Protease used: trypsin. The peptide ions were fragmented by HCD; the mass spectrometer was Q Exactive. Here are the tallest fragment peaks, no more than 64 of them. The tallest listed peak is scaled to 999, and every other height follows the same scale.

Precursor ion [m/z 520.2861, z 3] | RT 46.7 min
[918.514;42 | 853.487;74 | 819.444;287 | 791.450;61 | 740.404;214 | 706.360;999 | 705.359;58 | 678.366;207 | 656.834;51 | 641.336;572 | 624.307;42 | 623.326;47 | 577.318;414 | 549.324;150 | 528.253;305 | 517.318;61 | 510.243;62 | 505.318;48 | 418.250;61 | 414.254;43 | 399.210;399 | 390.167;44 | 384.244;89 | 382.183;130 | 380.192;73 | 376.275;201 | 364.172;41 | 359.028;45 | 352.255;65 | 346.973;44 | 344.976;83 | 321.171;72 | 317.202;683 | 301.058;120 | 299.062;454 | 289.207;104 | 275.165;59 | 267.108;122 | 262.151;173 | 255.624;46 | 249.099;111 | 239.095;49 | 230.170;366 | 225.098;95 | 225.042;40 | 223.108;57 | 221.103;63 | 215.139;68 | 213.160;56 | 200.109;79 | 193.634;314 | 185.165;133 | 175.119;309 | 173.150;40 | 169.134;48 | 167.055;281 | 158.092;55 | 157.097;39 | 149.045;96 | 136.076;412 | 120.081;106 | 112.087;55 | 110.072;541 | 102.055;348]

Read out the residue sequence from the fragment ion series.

The precursor at m/z 520.2861, charge 3+, has a neutral mass of 1557.836 Da.

For the y series, read from the C-terminus and start from water plus a proton (19.018):
y1 175.119: +156.101 = R
y2 262.151: +87.032 = S
y3 399.210: +137.059 = H
y4 528.253: +129.043 = perhaps E
y5 641.336: +113.083 = L/I
y6 740.404: +99.068 = V
y7 853.487: +113.083 = L/I
What is left from the last y ion to MH+: 705.36 = residues left unassigned

Beginning at a proton (1.007), read the b ions from the N-terminus:
b1 317.202: +316.195 = S with the terminal +229.16
b2 414.254: +97.052 = P
b3 577.318: +163.064 = Y
b4 706.360: +129.042 = perhaps E
b5 819.444: +113.084 = L/I
b6 918.514: +99.070 = V

That gives (+229.16)-SPY<gap 129.042>LVL<gap 129.043>HSR; these steps do not settle the rest. Any L could be I.

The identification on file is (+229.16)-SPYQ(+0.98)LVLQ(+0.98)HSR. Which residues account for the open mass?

Gap 129.042 -> Q(+0.98) (129.043)
Gap 129.043 -> Q(+0.98) (129.043)
Its calculated mass is 1557.835 Da, and the precursor gives 1557.836.

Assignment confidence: 99%
Peak annotations: 110.072 (immonium H) | 112.087 (immonium R-NH3) | 136.076 (immonium Y) | 158.092 (y1-NH3) | 175.119 (y1) | 185.165 (int LV-CO) | 200.109 (y3^2+) | 213.160 (int LV) | 225.098 (int HS) | 230.170 (whole tag) | 255.624 (y4-H2O^2+) | 262.151 (y2) | 267.108 (int Q(+0.98)H) | 289.207 (a1) | 317.202 (b1) | 321.171 (y5^2+) | 380.192 (int LQ(+0.98)H) | 382.183 (y3-NH3) | 390.167 (int PYQ(+0.98)) | 399.210 (y3) | 414.254 (b2) | 510.243 (y4-H2O) | 528.253 (y4) | 549.324 (a3) | 577.318 (b3) | 623.326 (y5-H2O) | 624.307 (y5-NH3) | 641.336 (y5) | 678.366 (a4) | 706.360 (b4) | 740.404 (y6) | 791.450 (a5) | 819.444 (b5) | 853.487 (y7) | 918.514 (b6)